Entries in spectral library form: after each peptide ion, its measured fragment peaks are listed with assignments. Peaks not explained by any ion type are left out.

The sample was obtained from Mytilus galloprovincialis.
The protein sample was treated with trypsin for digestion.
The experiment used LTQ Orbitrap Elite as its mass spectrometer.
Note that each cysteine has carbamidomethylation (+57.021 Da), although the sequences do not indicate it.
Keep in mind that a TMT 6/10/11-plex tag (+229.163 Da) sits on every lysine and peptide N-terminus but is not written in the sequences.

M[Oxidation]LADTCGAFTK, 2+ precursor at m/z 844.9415
230.170 100 "tag ion"
376.276 27 "y_1+"
377.205 9 "b_1+"
426.290 15 "b_2-CH4SO+"
477.323 22 "y_2+"
497.329 12 "b_3-CH4SO+"
612.355 46 "b_4-CH4SO+"
624.392 22 "y_3+"
752.450 20 "y_5+"
812.942 16 "prec-CH4SO++"
912.481 25 "y_6+"
930.455 14 "b_7-CH4SO+"
1001.491 26 "b_8-CH4SO+"
1013.528 30 "y_7+"
1128.556 16 "y_8+"
1199.597 19 "y_9+"
1312.675 14 "y_10+"
Match confidence: 99%

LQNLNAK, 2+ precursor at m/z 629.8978
101.071 3 "Q immonium"
230.170 100 "tag ion"
315.259 29 "a_1+"
343.254 31 "b_1+"
376.276 17 "y_1+"
443.318 5 "a_2+"
447.313 12 "y_2+"
471.313 23 "b_2+"
544.327 2 "y_3-NH3+"
557.359 5 "a_3+"
561.356 19 "y_3+"
585.355 29 "b_3+"
670.443 13 "a_4+"
674.441 13 "y_4+"
698.440 13 "b_4+"
788.484 18 "y_5+"
812.481 22 "b_5+"
883.520 6 "b_6+"
899.515 11 "y_6-NH3+"
916.545 16 "y_6+"
1258.783 10 "prec+"
Match confidence: 99%